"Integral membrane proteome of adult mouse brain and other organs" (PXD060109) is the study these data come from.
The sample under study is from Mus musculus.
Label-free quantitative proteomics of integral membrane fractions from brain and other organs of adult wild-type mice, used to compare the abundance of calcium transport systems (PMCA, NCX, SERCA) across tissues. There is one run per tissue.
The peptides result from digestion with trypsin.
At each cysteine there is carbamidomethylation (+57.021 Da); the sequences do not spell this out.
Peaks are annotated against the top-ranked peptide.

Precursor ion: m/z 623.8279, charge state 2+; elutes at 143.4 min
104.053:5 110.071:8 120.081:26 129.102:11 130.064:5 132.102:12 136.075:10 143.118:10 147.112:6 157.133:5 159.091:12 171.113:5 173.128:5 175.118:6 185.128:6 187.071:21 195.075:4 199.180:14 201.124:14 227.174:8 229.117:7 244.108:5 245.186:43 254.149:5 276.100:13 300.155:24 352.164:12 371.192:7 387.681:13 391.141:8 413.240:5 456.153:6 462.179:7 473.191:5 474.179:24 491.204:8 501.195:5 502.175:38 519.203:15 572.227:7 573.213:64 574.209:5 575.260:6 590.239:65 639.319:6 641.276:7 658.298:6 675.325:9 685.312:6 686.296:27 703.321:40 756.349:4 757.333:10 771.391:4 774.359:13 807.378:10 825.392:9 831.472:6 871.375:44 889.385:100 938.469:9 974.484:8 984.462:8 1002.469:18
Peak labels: 132.102: y1+ +L, 245.186: y2+ +L, 276.100: b2+ +QM[Oxidation], 519.203: b4+ +GW, 590.239: b5+ +A, 703.321: b6+ +L, 774.359: b7+ +A, 889.385: b8+ +D, 1002.469: b9+ +L, 227.174: y2-H2O+, 501.195: b4-H2O+, 502.175: b4-NH3+, 572.227: b5-H2O+, 573.213: b5-NH3+, 639.319: b6-CH4SO+, 685.312: b6-H2O+, 686.296: b6-NH3+, 756.349: b7-H2O+, 757.333: b7-NH3+, 825.392: b8-CH4SO+, 871.375: b8-H2O+, 938.469: b9-CH4SO+, 984.462: b9-H2O+, 491.204: a4+, 675.325: a6+, 157.133: int. AL-CO, 185.128: int. AL, 187.071: int. AD, 201.124: int. DL-CO, 229.117: int. DL, 244.108: int. GW, 300.155: int. LAD, 371.192: int. ALAD, 391.141: int. M[Oxidation]GW, 413.240: int. LADL, 462.179: int. M[Oxidation]GWA, 104.053: immonium M, 159.091: immonium W
ID: QM[Oxidation]GWALADLLL
Certainty: 0.95
Alternative assignments: none in contention
PTMs: oxidation on M2; Calculated mass: 1245.6427 Da; Precursor mass error: -1.2 ppm; Share of listed intensity explained: 76%; Backbone bonds with an ion: 8 of 10; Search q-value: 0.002; Protein: Translocator protein (Tspo, P50637); Residues: 104-114; Species: Mus musculus; Measured neutral mass: 1245.641 Da; Peptide ends: one end was not made by the enzyme; Order not shown by the fragments: Q1-M2, G3-W4